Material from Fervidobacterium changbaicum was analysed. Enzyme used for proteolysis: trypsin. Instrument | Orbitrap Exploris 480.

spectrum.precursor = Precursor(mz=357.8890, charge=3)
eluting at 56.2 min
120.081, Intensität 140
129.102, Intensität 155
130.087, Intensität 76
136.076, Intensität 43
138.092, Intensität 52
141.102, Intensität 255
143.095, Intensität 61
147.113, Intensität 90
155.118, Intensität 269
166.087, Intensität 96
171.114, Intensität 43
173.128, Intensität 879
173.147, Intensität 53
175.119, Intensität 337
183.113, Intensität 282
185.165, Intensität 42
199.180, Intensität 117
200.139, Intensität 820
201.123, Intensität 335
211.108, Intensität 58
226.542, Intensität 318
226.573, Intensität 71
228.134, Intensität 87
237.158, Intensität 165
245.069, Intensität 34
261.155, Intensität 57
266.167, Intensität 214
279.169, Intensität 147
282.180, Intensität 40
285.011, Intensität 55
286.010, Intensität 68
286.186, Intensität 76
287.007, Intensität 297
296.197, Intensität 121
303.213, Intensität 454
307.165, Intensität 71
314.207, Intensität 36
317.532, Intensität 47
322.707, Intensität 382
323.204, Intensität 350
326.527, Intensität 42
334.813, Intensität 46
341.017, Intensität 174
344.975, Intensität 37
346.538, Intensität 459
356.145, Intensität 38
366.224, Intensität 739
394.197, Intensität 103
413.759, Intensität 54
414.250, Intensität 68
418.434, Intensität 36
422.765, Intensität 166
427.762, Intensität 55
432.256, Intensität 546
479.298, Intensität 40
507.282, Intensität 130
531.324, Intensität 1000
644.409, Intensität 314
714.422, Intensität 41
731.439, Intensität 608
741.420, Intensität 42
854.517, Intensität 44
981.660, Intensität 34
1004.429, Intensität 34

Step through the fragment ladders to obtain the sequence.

A neutral mass of 1070.645 Da follows from the precursor at m/z 357.8890 with charge 3+.

For the y series, read from the C-terminus and start from water plus a proton (19.018):
y1 175.119: +156.101 = R
y2 303.213: +128.094 = K
y3 432.256: +129.043 = E
y4 531.324: +99.068 = V
y5 644.409: +113.085 = L/I
y6 731.439: +87.030 = S
MH+ exceeds the last y ion by 340.21, corresponding to a stretch that the mass alone does not identify

Combined: <gap 340.21>SLVEKR. These steps give only the mass of each gap. L is written for L/I.

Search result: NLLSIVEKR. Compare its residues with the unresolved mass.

The gap of 340.21 is NLL, calculated 340.211.
The peptide's calculated mass is 1070.645 Da.

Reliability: 99%
Peak assignments: LS-CO internal at 173.128, y(1)+ at 175.119, LS-H2O internal at 183.113, a(2)+ at 200.139, LS internal at 201.123, b(2)-NH3+ at 211.108, b(2)+ at 228.134, y(4)++ at 266.167, y(7)+++ at 282.180, y(2)-NH3+ at 286.186, LLS-H2O internal at 296.197, y(2)+ at 303.213, LLS internal at 314.207, y(5)++ at 322.707, b(3)-H2O+ at 323.204, y(6)++ at 366.224, y(7)-H2O++ at 413.759, y(7)++ at 422.765, y(3)+ at 432.256, y(4)+ at 531.324, y(5)+ at 644.409, y(6)+ at 731.439